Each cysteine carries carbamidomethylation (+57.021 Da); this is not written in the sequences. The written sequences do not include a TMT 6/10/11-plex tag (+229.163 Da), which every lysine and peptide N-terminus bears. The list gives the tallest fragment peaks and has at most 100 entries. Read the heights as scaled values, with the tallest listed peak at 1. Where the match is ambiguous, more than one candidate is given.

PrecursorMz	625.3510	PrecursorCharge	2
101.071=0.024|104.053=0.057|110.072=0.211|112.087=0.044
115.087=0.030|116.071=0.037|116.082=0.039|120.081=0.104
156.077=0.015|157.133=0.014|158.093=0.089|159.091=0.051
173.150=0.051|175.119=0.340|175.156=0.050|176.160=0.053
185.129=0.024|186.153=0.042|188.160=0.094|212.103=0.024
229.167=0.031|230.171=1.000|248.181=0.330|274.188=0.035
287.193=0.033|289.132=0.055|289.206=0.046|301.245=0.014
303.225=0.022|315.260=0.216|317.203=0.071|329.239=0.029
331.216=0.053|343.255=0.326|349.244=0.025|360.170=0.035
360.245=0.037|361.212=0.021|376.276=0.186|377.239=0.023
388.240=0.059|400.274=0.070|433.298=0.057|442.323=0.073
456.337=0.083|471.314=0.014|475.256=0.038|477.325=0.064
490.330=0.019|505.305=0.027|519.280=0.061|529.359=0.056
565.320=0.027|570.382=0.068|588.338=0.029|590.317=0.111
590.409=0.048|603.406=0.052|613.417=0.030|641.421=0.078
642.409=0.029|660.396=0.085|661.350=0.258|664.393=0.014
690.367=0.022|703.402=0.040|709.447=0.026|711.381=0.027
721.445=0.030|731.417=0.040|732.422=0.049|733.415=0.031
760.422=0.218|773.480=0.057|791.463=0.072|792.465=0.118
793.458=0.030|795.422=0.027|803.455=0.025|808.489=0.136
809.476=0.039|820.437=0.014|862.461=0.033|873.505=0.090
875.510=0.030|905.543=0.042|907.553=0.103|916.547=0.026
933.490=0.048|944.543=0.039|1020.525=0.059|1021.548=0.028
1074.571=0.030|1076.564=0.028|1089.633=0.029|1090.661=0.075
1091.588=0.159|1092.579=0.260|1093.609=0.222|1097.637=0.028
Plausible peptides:
1) SAMAAVLAMR | high
Modified residues: only the fixed ones
Monoisotopic mass: 1248.6885 Da
Intensity explained: 36%
Bonds covered: 9 of 9
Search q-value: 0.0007
Species: Homo sapiens
Neutral mass: 1248.687 Da
Order taken from the database: none
Peak identities:
mz,ion
104.053,imm. M
112.087,imm. R-NH3
158.093,y1-NH3
175.119,y1
230.171,whole tag
289.132,y2-NH3
289.206,a1
317.203,b1
360.170,y3-NH3
360.245,a2
388.240,b2
519.280,b3
590.317,b4
661.350,b5
731.417,y7
732.422,a6
760.422,b6
862.461,y8
873.505,b7
916.547,a8
933.490,y9
944.543,b8

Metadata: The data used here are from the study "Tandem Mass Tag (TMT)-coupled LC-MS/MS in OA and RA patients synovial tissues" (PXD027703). Material from Homo sapiens was analysed. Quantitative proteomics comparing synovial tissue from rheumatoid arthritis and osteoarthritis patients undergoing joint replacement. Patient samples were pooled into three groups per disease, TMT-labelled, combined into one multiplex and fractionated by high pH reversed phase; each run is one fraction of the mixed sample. Sample details: run type: fraction series; material: synovial tissue; mixed groups: rheumatoid arthritis pools and osteoarthritis pools; extract: high pH reversed-phase peptide fraction. The digesting enzyme was trypsin. The fragmentation method was HCD, and the measurements were made on Q Exactive.